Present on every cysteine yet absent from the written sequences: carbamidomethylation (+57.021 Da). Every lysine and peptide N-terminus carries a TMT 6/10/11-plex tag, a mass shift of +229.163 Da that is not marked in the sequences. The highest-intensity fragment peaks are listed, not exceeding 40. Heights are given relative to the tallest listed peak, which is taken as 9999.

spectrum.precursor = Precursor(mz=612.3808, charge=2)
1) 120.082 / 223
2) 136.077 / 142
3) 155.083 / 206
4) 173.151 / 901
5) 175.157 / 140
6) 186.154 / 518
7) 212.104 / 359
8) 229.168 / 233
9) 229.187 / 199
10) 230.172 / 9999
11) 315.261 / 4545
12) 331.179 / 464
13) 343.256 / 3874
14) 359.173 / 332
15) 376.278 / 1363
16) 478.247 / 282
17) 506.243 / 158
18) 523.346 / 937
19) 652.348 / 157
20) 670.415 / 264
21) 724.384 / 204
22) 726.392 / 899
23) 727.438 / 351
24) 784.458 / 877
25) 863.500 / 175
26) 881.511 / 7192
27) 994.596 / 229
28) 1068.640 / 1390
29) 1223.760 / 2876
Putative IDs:
* IPGGFFK (secure, 99%)
PTMs: only the fixed ones | Elemental formula: C55[13C]8H96N10[15N]2O12 | Monoisotopic mass: 1222.7480 Da | Explained intensity: 85% | Observed mass: 1222.747 Da | Order not fixed by the main ion series: none
Matched peaks: 120.082 = F immonium | 155.083 = internal PG | 212.104 = internal PGG | 230.172 = intact tag | 315.261 = a1 | 343.256 = b1 | 359.173 = internal PGGF | 376.278 = y1 | 506.243 = internal PGGFF | 523.346 = y2 | 670.415 = y3 | 727.438 = y4 | 784.458 = y5 | 881.511 = y6 | 1223.760 = prec

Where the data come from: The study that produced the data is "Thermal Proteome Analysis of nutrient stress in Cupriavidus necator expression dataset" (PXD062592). Derived from Cupriavidus necator H16. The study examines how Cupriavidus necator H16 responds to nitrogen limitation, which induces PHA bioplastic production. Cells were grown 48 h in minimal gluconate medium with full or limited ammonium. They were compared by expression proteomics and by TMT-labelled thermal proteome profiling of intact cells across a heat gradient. The protease used was trypsin. Spectra from Q Exactive. Note that fragments of known charge are reported as if singly charged.